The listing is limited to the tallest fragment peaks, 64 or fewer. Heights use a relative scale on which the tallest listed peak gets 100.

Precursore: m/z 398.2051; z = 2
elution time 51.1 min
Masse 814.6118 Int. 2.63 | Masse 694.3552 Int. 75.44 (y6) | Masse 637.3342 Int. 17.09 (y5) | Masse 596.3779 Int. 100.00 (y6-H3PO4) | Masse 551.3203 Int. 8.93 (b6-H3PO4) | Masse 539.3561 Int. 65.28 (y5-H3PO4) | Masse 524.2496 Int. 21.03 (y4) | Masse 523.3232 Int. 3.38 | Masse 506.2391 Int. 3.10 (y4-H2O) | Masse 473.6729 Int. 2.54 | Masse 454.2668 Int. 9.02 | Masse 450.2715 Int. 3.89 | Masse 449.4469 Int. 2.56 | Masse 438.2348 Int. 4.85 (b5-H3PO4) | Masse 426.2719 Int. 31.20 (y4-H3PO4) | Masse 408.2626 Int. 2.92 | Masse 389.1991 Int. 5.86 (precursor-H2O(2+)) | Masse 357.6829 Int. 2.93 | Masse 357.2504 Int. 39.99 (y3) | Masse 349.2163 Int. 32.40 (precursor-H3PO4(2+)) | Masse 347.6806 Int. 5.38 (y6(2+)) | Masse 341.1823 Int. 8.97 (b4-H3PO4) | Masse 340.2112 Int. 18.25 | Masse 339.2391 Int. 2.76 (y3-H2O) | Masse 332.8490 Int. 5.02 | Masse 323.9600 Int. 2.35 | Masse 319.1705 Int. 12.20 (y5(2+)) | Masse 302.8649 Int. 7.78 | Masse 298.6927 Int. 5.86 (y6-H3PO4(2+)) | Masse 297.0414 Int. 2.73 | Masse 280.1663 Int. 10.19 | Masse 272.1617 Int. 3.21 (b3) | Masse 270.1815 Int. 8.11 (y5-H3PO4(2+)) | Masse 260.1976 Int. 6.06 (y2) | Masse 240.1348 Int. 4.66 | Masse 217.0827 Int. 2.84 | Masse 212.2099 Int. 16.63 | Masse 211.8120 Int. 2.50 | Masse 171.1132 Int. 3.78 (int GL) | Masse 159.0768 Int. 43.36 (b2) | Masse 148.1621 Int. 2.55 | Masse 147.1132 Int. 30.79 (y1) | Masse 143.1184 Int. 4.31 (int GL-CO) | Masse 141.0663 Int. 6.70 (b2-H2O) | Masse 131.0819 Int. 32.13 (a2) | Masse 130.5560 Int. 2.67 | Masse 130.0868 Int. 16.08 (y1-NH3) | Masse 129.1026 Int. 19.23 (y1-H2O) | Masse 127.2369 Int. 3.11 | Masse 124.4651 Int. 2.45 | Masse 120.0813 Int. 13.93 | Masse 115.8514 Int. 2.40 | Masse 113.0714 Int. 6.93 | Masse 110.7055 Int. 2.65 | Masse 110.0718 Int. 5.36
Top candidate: TGLS[+79.9663]PLK [very high]
Chemical formula: C32H59N8O13P; Calculated monoisotopic mass: 794.3939 Da; Source protein: CDGSH iron-sulfur domain-containing protein 3, mitochondrial (CISD3, P0C7P0); Residues: 80-86; Order taken from the database: none

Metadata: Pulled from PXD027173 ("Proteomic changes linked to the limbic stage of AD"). Organism of origin: Homo sapiens. Recorded for this sample: material: brain tissue, entorhinal cortex; clinical group: Alzheimer's disease (Braak stage III-IV); extract: Fe(III)-IMAC phosphopeptide enrichment. Protease for the digest: trypsin. MS/MS on Q Exactive HF, fragmentation by HCD.